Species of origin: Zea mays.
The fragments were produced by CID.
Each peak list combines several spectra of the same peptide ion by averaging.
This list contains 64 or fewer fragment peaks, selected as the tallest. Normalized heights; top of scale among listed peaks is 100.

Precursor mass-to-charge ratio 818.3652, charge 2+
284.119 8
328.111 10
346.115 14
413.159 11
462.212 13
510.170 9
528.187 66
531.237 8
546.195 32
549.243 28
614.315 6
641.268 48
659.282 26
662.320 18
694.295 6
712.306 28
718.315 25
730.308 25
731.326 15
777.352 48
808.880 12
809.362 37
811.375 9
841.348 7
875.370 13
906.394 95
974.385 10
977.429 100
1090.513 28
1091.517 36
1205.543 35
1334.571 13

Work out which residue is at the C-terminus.
Lysine, symbol K.

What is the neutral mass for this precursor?
The m/z less the proton mass (1.00728), all multiplied by 2, is 1634.716 Da.

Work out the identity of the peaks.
{"462.21": "y4+", "549.24": "y5+", "662.32": "y6+", "777.35": "y7+", "906.39": "y8+", "977.43": "y9+", "1090.51": "y10+", "1205.54": "y11+", "1334.57": "y12+", "718.32": "y13++", "546.20": "b5+", "659.28": "b6+", "730.31": "b7+", "974.39": "b9+", "531.24": "y5-H2O+", "284.12": "b3-H2O+", "413.16": "b4-H2O+", "528.19": "b5-H2O+", "641.27": "b6-H2O+", "712.31": "b7-H2O+", "841.35": "b8-H2O+", "328.11": "internal TED-H2O", "346.12": "internal TED", "1091.52": "y10+ isotope"}

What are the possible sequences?
EATEDLAEDLSEGEK
Estimated confidence: 0.99

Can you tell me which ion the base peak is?
m/z 977.429 is labelled y9+, which refers to the last 9 residues (AEDLSEGEK), charge 1+.

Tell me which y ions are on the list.
y4, y5, y6, y7, y8, y9, y10, y11, y12 and y13.

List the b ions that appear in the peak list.
b5, b6, b7 and b9.

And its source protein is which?
Sucrose-phosphate synthase (SPS, P31927), residues 126 to 140.